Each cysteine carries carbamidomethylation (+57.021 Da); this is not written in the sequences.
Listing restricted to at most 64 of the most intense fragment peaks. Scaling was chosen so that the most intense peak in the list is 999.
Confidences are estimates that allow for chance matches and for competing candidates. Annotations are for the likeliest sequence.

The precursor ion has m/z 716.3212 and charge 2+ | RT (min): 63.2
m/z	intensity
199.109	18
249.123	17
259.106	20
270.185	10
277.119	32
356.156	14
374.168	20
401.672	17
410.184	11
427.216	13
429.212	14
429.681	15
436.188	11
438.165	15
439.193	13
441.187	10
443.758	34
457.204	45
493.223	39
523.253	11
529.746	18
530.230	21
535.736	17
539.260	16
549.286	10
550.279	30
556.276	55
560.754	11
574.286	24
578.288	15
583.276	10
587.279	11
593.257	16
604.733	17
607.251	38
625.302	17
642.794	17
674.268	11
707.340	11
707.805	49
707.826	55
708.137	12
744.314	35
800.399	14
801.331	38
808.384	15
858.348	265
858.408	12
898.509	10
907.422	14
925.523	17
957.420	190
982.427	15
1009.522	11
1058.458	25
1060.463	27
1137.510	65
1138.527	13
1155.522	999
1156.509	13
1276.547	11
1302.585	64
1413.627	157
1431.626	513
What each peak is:
ion	m/z
internal PT	199.11
a2	249.12
b2-18	259.11
b2	277.12
b3-18	356.16
b3	374.17
y8^2+	429.68
b4-18	457.20
y10^2+	529.75
b5-18	556.28
b5	574.29
y5	607.25
y12-18^2+	642.79
p-17^2+	707.81
y6	744.31
y7	801.33
y8	858.35
y9	957.42
y10	1058.46
y11-18	1137.51
y11	1155.52
y12	1302.59
p	1431.63
Proposed peptide: EFPTVGGHDAMDR (99%)
Mods: none | Chemical formula: C60H90N18O21S | Calculated mass: 1430.6249 Da | Mass error: +2.1 ppm | Explained intensity: 76% | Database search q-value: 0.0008 | Protein: Outer membrane protein beta-barrel domain-containing protein (BKM63_07515, A0A1J7CAI1) | Location: 44-56 | Protein's organism: Flavobacterium johnsoniae | Specificity: one end was not made by the enzyme | Order not shown by the fragments: D9-R13

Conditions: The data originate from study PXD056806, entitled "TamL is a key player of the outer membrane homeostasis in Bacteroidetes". Sample source (organism): Flavobacterium johnsoniae. Conditions of this sample: medium: CYE medium. Proteolysis was carried out with trypsin. Instrument | timsTOF Pro.